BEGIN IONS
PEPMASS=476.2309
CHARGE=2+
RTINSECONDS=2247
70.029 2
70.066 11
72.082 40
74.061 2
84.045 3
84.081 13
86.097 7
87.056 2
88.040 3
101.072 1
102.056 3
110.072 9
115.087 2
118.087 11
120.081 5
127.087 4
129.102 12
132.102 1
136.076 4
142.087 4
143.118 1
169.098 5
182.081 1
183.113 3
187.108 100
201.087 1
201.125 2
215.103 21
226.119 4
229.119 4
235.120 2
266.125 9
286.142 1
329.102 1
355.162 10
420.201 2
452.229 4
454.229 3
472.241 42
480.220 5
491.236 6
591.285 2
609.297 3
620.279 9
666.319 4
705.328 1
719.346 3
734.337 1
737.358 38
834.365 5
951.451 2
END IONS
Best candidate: DVAGHPGAEV
Reliability: 0.99
Mods: none | Elemental formula: C40H62N12O15 | Calculated monoisotopic mass: 950.4458 Da | Explained intensity: 79% | Protein: Protein angel homolog 2 (ANGEL2, Q5VTE6) | Organism: Homo sapiens
Assignments: immonium P 70.066, immonium V 72.082, immonium E-18 84.045, a1 88.040, immonium E 102.056, immonium H 110.072, y1 118.087, a2 187.108, int AE 201.087, b2 215.103, int PGA 226.119, y2-18 229.119, int HP 235.120, int AGH 266.125, b3 286.142, int PGAE 355.162, a5 452.229, y5-18 454.229, y5 472.241, b5 480.220, y6-18 591.285, y6 609.297, y7 666.319, b8 705.328, y8-18 719.346, y8 737.358, b9 834.365, p 951.451

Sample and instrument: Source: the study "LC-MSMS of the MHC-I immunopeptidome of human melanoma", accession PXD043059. Material from Homo sapiens was analysed. Sample details: extract: MHC class I immunoprecipitated peptides. The peptides went into the measurement without being digested by a protease. Mass spectrometer: orbitrap.